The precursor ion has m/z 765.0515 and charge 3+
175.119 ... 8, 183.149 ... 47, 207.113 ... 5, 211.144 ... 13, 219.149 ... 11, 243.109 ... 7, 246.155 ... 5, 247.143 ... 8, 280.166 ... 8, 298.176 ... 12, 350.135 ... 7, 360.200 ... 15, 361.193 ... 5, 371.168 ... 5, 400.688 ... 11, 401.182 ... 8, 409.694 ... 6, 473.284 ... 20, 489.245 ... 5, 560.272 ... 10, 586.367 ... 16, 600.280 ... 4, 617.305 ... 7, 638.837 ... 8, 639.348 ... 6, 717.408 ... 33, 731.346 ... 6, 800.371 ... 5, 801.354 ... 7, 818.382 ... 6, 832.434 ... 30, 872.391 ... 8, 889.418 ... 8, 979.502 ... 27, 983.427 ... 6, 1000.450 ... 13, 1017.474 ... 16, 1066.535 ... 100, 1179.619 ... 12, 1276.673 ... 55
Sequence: VFNQQNSAQPISFDMLLNAR - 0.99
Mods: none | Chemical formula: C100H157N29O31S | Calculated monoisotopic mass: 2292.1321 Da | Mass error: +0.2 ppm | Cleavages seen: 17 of 19 | Observed mass: 2292.133 Da
Fragment annotation: y1 175.12, int. PI-CO 183.15, int. PI 211.14, a2 219.15, int. NQ 243.11, y2 246.16, b2 247.14, int. PIS-H2O 280.17, int. PIS 298.18, int. SFD 350.14, y3 360.20, int. NQQ 371.17, y4 473.28, b4 489.25, int. PISFD 560.27, y5 586.37, b5-NH3 600.28, b5 617.31, y11++ 638.84, y6 717.41, b6 731.35, b7-H2O 800.37, b7-NH3 801.35, b7 818.38, y7 832.43, b8-NH3 872.39, b8 889.42, y8 979.50, b9-NH3 1000.45, b9 1017.47, y9 1066.54, y10 1179.62, y11 1276.67

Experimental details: Biological source: Maribacter sp. MAR_2009_72. Sample conditions: strain: MAR_2009_72 (DSM 29384); material: cells; medium: HaHa_100V with 0.3 g/L casamino acids; treatment: galactose; dose: 2 g/L; time: harvest at OD600 0.25. Proteolytic enzyme: trypsin. Peptides were fragmented with HCD and the spectra were recorded on Q Exactive HF.